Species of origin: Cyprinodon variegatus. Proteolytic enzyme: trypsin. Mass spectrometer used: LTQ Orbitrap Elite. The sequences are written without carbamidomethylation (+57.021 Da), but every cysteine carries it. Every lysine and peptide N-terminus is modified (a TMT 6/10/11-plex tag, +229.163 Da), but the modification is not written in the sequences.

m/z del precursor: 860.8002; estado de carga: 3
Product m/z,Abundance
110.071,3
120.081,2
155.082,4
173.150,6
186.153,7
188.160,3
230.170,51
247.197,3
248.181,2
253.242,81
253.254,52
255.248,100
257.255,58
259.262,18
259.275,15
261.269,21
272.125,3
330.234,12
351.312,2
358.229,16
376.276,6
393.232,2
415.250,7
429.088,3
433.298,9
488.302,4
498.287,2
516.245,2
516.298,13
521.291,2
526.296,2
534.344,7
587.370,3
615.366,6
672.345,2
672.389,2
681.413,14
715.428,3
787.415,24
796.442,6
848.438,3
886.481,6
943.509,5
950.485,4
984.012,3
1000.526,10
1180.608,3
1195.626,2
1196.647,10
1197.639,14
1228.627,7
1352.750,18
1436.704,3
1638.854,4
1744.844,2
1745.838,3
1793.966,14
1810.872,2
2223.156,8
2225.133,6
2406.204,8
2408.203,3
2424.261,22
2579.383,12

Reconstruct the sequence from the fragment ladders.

From precursor m/z 860.8002 and charge 3+, the neutral mass comes to 2579.379 Da.

y ladder from the C-terminus, baseline water + proton = 19.018:
y1 376.276: +357.258 = K(+229.16)
y2 433.298: +57.022 = G
y3 534.344: +101.046 = T
y4 681.413: +147.069 = F
y5 796.442: +115.029 = D
y6 943.509: +147.067 = F
y? 1196.647: +253.138 = tentatively P + R, order unknown
y? 1352.750: +156.103 = R
y? 1793.966: +441.216 = a gap, left open
y? 2223.156: +429.190 = a gap, left open
Spacing between the final y ion and MH+: 357.23 = Q with the terminal +229.16

Start at 1.007 (a proton) and follow the b series from the N-terminus:
b1 358.229: +357.222 = Q with the terminal +229.16
b2 415.250: +57.021 = G
b3 516.298: +101.048 = T
b4 615.366: +99.068 = V
b5 672.389: +57.023 = G
b6 787.415: +115.026 = D
b7 886.481: +99.066 = V
b8 1000.526: +114.045 = N
b10 1228.627: +228.101 = tentatively D + L/I, or E + V, or M + P, or N + N, order unknown

Result: QGTVGDVN(228.101 Da)R(253.138 Da)FDFTGK, incomplete where a mass is shown.

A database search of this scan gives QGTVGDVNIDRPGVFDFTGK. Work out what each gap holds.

228.101 = ID (calculated 228.111)
253.138 = PGV (calculated 253.143)
Whole peptide: calculated 2579.375 Da, measured 2579.379.

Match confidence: confident, 99%
Peak labels: 120.08 F immonium; 230.17 cleaved tag; 272.13 int. VGD; 330.23 a1+; 358.23 b1+; 376.28 y1+; 415.25 b2+; 433.30 y2+; 488.30 a3+; 498.29 b3-H2O+; 516.25 int. PGVFD; 516.30 b3+; 534.34 y3+; 587.37 a4+; 615.37 b4+; 672.39 b5+; 681.41 y4+; 787.42 b6+; 796.44 y5+; 886.48 b7+; 943.51 y6+; 950.49 b16++; 1000.53 b8+; 1196.65 y9+; 1228.63 b10+; 1352.75 y10+; 1793.97 y14+; 2223.16 y19+